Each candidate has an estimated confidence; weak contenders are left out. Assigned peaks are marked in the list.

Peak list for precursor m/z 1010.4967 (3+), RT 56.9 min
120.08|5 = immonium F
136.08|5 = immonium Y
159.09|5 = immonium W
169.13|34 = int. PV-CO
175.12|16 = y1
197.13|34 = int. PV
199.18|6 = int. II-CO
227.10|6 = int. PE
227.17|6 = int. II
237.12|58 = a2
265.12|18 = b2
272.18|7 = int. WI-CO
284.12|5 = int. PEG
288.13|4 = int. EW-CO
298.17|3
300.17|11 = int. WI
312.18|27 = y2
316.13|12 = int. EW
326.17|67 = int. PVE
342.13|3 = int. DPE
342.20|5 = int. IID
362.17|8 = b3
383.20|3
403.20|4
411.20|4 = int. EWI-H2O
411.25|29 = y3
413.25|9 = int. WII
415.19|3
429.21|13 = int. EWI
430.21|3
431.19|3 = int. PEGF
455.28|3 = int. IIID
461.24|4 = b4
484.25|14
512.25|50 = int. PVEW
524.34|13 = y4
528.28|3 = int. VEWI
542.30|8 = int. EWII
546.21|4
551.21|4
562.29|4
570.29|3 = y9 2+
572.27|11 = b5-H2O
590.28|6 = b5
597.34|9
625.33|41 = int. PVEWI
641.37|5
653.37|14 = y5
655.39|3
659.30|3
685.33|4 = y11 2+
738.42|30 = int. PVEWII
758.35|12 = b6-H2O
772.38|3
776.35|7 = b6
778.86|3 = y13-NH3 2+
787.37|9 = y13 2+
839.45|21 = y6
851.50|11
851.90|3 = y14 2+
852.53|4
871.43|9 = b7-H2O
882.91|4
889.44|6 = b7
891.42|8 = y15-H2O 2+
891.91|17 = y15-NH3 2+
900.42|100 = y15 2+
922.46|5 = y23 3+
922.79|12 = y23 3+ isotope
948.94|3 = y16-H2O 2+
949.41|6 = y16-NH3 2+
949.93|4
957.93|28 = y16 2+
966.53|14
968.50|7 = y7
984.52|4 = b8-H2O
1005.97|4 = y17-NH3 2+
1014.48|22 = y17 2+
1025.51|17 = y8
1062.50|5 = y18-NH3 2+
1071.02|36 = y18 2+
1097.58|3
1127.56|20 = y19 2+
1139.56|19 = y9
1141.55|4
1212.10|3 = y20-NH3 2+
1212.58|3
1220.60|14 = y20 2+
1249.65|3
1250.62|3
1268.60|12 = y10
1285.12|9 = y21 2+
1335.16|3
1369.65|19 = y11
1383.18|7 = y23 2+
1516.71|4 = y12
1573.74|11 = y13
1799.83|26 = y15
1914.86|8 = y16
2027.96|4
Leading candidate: TYPVEWIIIDPEGFTENGEWEIVHR
Posterior probability: 0.99
Other contenders: none close
Mods: none; Formula: C141H201N33O42; Calculated mass: 3028.4607 Da; Share of listed intensity explained: 90%; Bonds covered: 23 of 24; Protein: Acetylcholine receptor subunit delta (CHRND, Q07001); Organism: Homo sapiens; Stretches of unproven order: T1-Y2

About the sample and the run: Biological source: Homo sapiens. The proteins had been digested by trypsin. How were the ions fragmented? By HCD.